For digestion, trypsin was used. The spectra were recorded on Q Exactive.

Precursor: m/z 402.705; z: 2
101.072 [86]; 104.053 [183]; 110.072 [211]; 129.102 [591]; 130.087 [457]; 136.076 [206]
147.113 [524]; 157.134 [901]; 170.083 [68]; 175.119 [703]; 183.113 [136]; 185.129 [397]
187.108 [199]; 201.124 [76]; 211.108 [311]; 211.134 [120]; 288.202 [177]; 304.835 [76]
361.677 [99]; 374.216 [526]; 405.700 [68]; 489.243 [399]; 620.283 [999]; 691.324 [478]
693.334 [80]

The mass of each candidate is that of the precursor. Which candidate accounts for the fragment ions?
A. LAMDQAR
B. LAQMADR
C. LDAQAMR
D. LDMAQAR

LAMDQAR, listed as A. Matches among the b and y ions: 6 for A, 4 for B, 2 for C and 3 for D.

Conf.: 99%
Peaks accounted for:
m/z 175.119: y1
m/z 374.216: y3
m/z 489.243: y4
m/z 620.283: y5
m/z 691.324: y6
m/z 185.129: b2
m/z 157.134: a2
m/z 101.072: immonium Q
m/z 104.053: immonium M